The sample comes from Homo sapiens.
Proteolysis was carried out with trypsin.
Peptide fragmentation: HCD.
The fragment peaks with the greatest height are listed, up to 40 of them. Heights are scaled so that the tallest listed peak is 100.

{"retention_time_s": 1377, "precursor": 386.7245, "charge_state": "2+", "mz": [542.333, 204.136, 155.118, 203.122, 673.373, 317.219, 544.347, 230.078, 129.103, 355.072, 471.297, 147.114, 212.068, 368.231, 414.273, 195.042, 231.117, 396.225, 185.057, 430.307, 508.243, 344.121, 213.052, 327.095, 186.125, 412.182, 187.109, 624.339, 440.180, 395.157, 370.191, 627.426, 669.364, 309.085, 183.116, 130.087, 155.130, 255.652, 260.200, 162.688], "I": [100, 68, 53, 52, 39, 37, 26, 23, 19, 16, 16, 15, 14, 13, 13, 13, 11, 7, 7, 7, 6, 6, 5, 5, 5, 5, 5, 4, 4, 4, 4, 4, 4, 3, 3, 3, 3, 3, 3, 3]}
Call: VMAGPGIK
Est. probability: 0.99
PTMs: none; Calculated mass: 771.4313 Da; Precursor error: +4.1 ppm; Bonds covered: 7 of 7; Organism: Homo sapiens; Measured neutral mass: 771.434 Da
Peak labels: y6 = 542.33; a2 = 203.12; y7 = 673.37; y3 = 317.22; y1-H2O = 129.10; y5 = 471.30; y1 = 147.11; y4 = 414.27; b2 = 231.12; y1-NH3 = 130.09; y2 = 260.20